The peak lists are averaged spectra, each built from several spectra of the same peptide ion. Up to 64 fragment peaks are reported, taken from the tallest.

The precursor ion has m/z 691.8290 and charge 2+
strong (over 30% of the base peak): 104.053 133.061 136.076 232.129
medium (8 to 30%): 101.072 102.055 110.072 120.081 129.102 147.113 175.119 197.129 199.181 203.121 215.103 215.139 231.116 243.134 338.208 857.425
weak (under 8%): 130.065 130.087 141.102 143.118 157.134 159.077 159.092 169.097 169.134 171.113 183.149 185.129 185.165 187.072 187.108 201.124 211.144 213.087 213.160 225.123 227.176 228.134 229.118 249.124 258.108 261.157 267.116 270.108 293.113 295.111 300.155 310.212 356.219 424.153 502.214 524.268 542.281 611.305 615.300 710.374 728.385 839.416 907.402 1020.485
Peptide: ELIADSVEYMVN
Match confidence: 99%
Also possible: none in contention
Modified residues: none
Calculated monoisotopic mass: 1381.6435 Da
Backbone bonds with an ion: 8 of 11
Protein: Dihydroxy-acid dehydratase (ilvD, P05791)
Position in protein: 98-109
Species: Escherichia coli
Peaks accounted for:
133.06,y1
232.13,y2
243.13,b2
356.22,b3
542.28,b5
728.39,b7
857.43,b8
1020.49,b9
215.10,y2-NH3
225.12,b2-H2O
338.21,b3-H2O
524.27,b5-H2O
611.31,b6-H2O
710.37,b7-H2O
839.42,b8-H2O
102.06,a1
215.14,a2
157.13,IA-CO internal
159.08,AD-CO internal
169.10,SV-H2O internal
185.13,IA internal
187.07,AD internal
187.11,SV internal
199.18,LI-CO internal
201.12,VE-CO internal
203.12,MV-CO internal
227.18,LI internal
229.12,VE internal
231.12,MV internal
267.12,YM-CO internal
293.11,EY internal
295.11,YM internal
300.16,IAD internal
424.15,EYM internal
104.05,imm. M
136.08,imm. Y

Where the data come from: Sample species: Escherichia coli. Fragmentation mode: HCD.